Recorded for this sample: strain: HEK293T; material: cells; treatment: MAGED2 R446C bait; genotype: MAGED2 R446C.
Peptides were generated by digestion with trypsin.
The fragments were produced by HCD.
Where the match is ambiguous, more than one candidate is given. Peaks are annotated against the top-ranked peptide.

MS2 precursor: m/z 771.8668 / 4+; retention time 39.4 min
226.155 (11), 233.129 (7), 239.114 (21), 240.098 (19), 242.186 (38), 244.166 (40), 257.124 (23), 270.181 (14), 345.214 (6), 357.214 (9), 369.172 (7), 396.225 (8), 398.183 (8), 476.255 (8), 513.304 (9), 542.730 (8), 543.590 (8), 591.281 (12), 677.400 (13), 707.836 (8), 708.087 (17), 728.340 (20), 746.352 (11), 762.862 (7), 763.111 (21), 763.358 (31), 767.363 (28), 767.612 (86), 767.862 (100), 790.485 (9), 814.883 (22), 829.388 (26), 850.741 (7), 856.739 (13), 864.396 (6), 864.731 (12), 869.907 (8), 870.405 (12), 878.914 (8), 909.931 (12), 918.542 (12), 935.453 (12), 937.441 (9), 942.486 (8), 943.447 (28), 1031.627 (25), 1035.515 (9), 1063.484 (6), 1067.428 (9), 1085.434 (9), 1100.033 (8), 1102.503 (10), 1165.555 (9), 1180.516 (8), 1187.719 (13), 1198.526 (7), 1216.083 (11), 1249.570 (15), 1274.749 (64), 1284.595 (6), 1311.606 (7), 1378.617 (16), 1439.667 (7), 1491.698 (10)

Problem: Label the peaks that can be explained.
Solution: 244.166 y2 +PK, 345.214 y3 +T, 476.255 y4 +M, 591.281 y5 +D, 728.340 y6 +H, 829.388 y7 +T, 1102.503 y9 +C[Carbamidomethyl]I, 1249.570 y10 +F, 1378.617 y11 +E, 1491.698 y12 +L, 746.352 y12^2, 814.883 y13^2 +H, 543.590 y13^3, 878.914 y14^2 +Q, 935.453 y15^2 +L, 1035.515 y17^2 +SI, 1100.033 y18^2 +E, 1165.555 y19^2 +M, 1216.083 y20^2 +T, 856.739 y21^3 +H, 943.447 y23^3 +PY, 707.836 y23^4, 257.124 b2 +QQ, 870.405 b21^3, 226.155 y2-H2O, 869.907 y14-H2O^2, 239.114 b2-H2O, 240.098 b2-NH3, 369.172 b6-H2O^2, 1085.434 b9-NH3, 542.730 b9-H2O^2, 1198.526 b10-NH3, 1311.606 b11-NH3, 1439.667 b12-NH3, 909.931 b15-NH3^2, 1063.484 b17-NH3^2, 767.363 precursor-H2O^4, 767.612 precursor-NH3^4, 398.183 internal PYH, 708.087 y23^4 iso1, 767.862 precursor-NH3^4 iso1

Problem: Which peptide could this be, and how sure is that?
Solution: QQPYHTMESILQHLEFC[Carbamidomethyl]ITHDMTPK
How sure: almost certain
Could also be: -